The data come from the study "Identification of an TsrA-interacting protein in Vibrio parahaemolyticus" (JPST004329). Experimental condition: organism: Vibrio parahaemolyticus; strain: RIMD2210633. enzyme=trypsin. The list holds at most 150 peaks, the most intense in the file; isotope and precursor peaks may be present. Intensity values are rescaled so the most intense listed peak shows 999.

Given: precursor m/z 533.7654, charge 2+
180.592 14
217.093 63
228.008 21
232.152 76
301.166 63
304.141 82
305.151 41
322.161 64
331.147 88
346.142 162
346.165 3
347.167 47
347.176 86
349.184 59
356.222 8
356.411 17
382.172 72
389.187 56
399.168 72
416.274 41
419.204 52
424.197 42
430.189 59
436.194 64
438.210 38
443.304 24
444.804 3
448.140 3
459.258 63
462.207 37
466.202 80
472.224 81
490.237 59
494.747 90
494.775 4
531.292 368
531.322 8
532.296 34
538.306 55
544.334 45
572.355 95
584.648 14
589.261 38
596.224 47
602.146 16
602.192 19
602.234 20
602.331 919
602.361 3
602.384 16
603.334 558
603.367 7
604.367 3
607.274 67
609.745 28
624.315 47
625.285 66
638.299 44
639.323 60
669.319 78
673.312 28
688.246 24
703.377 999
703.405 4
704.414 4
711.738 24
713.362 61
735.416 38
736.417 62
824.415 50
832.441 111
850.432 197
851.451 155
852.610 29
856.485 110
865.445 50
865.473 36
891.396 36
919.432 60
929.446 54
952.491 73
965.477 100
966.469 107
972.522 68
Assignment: TDFTAALDGR
Posterior probability: 0.99
Could also be: -
Mods: none | Molecular formula: C45H71N13O17 | Monoisotopic mass: 1065.5091 Da | Precursor mass error: +6.7 ppm | Bond coverage: 7 of 9 | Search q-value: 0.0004 | Observed mass: 1065.516 Da | Residues the ladder does not order: D8-R10
Matched peaks:
- b3-H2O+, 346.14
- y3+, 347.17
- y5+, 531.29
- y5+ M+1, 532.30
- b6-H2O+, 589.26
- y6+, 602.33
- y6+ M+1, 603.33
- b6+, 607.27
- y7+, 703.38
- y8-H2O+, 832.44
- y8+, 850.43
- y9+, 965.48